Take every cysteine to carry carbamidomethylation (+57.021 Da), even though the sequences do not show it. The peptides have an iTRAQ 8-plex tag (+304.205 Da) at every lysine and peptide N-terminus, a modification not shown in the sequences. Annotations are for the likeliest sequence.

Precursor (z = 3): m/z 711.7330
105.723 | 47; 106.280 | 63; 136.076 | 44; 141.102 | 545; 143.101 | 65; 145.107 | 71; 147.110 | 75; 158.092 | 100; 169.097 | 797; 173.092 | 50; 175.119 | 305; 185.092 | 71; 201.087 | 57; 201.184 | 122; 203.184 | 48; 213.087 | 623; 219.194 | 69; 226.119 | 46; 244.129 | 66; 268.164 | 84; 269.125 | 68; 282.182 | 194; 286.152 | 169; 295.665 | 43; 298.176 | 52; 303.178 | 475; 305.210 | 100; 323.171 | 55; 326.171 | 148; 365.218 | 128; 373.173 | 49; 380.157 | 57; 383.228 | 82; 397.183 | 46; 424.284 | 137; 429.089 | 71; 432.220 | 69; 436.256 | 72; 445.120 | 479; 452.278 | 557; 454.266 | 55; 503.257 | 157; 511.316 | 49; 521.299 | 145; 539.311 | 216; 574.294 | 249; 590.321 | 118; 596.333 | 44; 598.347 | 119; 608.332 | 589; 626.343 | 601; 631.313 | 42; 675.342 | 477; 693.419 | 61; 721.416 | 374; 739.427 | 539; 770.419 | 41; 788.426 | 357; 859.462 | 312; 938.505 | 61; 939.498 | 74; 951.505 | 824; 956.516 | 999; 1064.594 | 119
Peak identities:
* 175.119 = y1 +R
* 303.178 = y2 +Q
* 432.220 = y3 +E
* 503.257 = y4 +A
* 574.294 = y5 +A
* 675.342 = y6 +T
* 788.426 = y7 +L
* 859.462 = y8 +A
* 956.516 = y9 +P
* 452.278 = b1 +F
* 539.311 = b2 +S
* 626.343 = b3 +S
* 739.427 = b4 +L
* 951.505 = b6 +PD
* 1064.594 = b7 +L
* 158.092 = y1-NH3
* 286.152 = y2-NH3
* 770.419 = y7-H2O
* 938.505 = y9-H2O
* 939.498 = y9-NH3
* 521.299 = b2-H2O
* 608.332 = b3-H2O
* 721.416 = b4-H2O
* 424.284 = a1
* 511.316 = a2
* 598.347 = a3
* 141.102 = int. PA-CO
* 169.097 = int. PA
* 173.092 = int. TA
* 185.092 = int. PD-CO
* 201.087 = int. AE
* 213.087 = int. PD
* 226.119 = int. TAA-H2O
* 244.129 = int. TAA
* 282.182 = int. IPA
* 298.176 = int. SLP
* 326.171 = int. LPD
* 373.173 = int. TAAE
* 383.228 = int. PALT
* 454.266 = int. PALTA
* 305.210 = tag ion
Leading candidate: FSSLPDLIPALTAAEQR (confidence 0.99)
Chemical formula: C89[13C]7H157N24[15N]O29
Calculated monoisotopic mass: 2132.1784 Da
Error: -0.6 ppm
Intensity explained: 85%
Precursor neutral mass: 2132.177 Da

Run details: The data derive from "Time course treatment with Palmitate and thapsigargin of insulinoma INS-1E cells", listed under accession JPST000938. The sample originates from Rattus rattus. Sample conditions: material: INS-1E insulinoma cells; strain: INS-1E. The protease used was trypsin. The measurements used LTQ Orbitrap Velos as the mass spectrometer and HCD for fragmentation.